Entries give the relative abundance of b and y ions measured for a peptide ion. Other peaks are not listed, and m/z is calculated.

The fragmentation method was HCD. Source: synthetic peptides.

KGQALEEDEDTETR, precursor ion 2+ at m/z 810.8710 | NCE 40
175.119	45	y1
186.124	15	b2
276.167	92	y2
314.182	18	b3
385.219	13	b4
405.209	9	y3
498.303	7	b5
506.257	100	y4
621.284	22	y5
627.346	2	b6
750.326	51	y6
865.353	24	y7
871.416	3	b8
994.396	29	y8
1115.485	2	b10
1123.439	37	y9
1236.523	29	y10
1307.560	26	y11
1435.618	2	y12
1492.640	20	y13

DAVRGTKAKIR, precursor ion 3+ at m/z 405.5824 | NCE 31
175.119	78	y1
187.071	23	b2
208.653	7	y3++
244.171	29	y4++
288.203	32	y2
308.219	9	y5++
400.225	48	b8++
416.298	58	y3
464.272	9	b9++
465.304	6	y8++
487.335	100	y4
514.838	67	y9++
550.357	17	y10++
600.310	25	b6
728.405	25	b7

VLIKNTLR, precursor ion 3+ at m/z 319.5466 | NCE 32
175.119	31	y1
213.160	4	b2
288.203	8	y2
316.198	21	y5++
372.740	3	y6++
389.251	18	y3
429.282	2	y7++
503.294	95	y4
631.389	100	y5
744.473	14	y6

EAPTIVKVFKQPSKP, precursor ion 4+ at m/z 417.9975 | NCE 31
116.071	100	y1
201.087	5	b2
214.629	15	y4++
244.166	13	y2
310.852	3	y8+++
331.198	10	y3
342.706	5	y6++
416.240	11	y7++
428.250	55	y4
457.950	13	y12+++
465.774	11	y8++
490.301	25	y13+++
529.821	12	y9++
579.356	20	y10++
635.898	10	y11++
684.404	6	y6
686.422	23	y12++
831.472	11	y7
930.541	7	y8
1058.636	4	y9

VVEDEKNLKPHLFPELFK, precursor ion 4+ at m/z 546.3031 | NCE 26
147.113	2	y1
199.144	15	b2
294.181	1	y2
317.184	4	y5++
407.265	1	y3
443.214	1	b4
468.261	3	b12+++
515.790	2	y8++
517.284	4	b13+++
537.652	2	y13+++
564.316	4	y9++
580.666	8	y14+++
619.009	7	y15+++
628.364	1	y10++
633.361	13	y5
645.346	5	b11++
662.023	100	y16+++
695.046	52	y17+++
701.888	4	b12++
741.927	3	y12++
775.422	2	b13++
780.429	3	y6
893.513	1	y7

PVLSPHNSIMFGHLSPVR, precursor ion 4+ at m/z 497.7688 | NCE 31
175.119	17	y1
186.124	2	y3++
197.128	41	b2
274.187	1	y2
310.213	9	b3
316.182	24	b6++
354.711	20	y6++
371.240	26	y3
373.203	11	b7++
383.222	11	y7++
397.245	10	b4
416.719	17	b8++
456.756	13	y8++
458.272	86	y4
473.240	17	b13+++
494.297	12	b5
498.926	59	y13+++
510.934	2	b14+++
522.276	26	y9++
531.277	100	y14+++
538.781	5	b10++
560.288	27	y15+++
571.356	76	y5
578.818	13	y10++
597.982	32	y16+++
612.316	2	b11++
622.334	24	y11++
631.005	21	y17+++
640.826	8	b12++
679.356	45	y12++
708.415	12	y6
747.885	31	y13++
765.437	27	y7
796.412	27	y14++
832.431	2	b8
839.928	9	y15++
912.505	22	y8
945.515	5	b9
1043.546	14	y9
1076.556	2	b10
1156.630	1	y10
1357.704	4	y12

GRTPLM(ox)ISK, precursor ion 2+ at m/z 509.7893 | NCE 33
147.113	64	y1
214.130	11	b2
234.145	100	y2
315.178	9	b3
336.679	62	b6++
347.229	31	y3
352.704	4	y6++
436.737	16	b8++
525.314	75	b5
672.350	85	b6
704.401	13	y6
785.434	28	b7
805.449	16	y7
872.466	23	b8

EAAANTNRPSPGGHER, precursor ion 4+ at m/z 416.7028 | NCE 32
175.119	21	y1
201.087	7	b2
221.114	13	y3++
249.625	8	y4++
278.135	1	y5++
304.162	13	y2
326.662	54	y6++
331.506	2	y9+++
369.520	4	y10+++
370.178	2	y7++
403.202	14	y11+++
418.704	5	y8++
441.220	14	y3
464.896	2	y13+++
496.755	13	y9++
498.242	16	y4
553.776	54	y10++
555.263	59	y5
604.300	100	y11++
652.316	57	y6
661.321	84	y12++
696.840	29	y13++
732.359	3	y14++
739.348	6	y7
836.401	23	y8

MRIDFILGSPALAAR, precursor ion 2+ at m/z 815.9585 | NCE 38
175.119	100	y1
246.156	8	y2
288.149	25	b2
473.763	8	b8++
516.260	64	b4
598.367	23	y6
663.328	11	b5
742.421	31	y8
776.412	19	b6
855.505	45	y9
889.496	10	b7
946.518	13	b8
968.589	18	y10
1033.550	24	b9
1115.657	55	y11
1201.640	21	b11
1230.684	24	y12
1314.724	9	b12
1343.768	16	y13

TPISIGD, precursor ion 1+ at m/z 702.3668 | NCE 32
191.066	8	y2
199.108	49	b2
304.150	7	y3
312.192	57	b3
391.182	11	y4
399.224	100	b4
504.266	3	y5
512.308	13	b5
569.329	4	b6
601.319	20	y6

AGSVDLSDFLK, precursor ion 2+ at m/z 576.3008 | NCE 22
129.066	8	b2
147.113	10	y1
216.098	18	b3
260.197	4	y2
315.166	15	b4
407.265	5	y3
430.193	12	b5
468.755	7	y8++
512.271	19	y9++
522.292	9	y4
540.782	8	y10++
543.277	6	b6
609.324	37	y5
630.309	2	b7
722.408	26	y6
745.336	1	b8
837.435	100	y7
892.405	1	b9
936.504	18	y8
1005.489	3	b10
1023.536	9	y9
1080.557	5	y10

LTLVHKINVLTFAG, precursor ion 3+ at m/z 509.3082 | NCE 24
147.076	37	y2
215.139	10	b2
294.145	2	y3
328.223	2	b3
427.292	3	b4
509.824	7	b9++
564.350	3	b5
566.366	6	b10++
616.890	60	b11++
690.424	100	b12++
725.943	13	b13++
805.529	2	b7
919.572	2	b8
1018.641	4	b9
1131.725	1	b10

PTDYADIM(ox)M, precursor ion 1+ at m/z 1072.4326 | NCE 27
199.108	4	b2
297.094	15	y2
314.135	27	b3
410.178	6	y3
477.198	20	b4
525.205	2	y4
548.235	27	b5
596.242	4	y5
663.262	100	b6
759.305	3	y6
776.346	29	b7
923.382	9	b8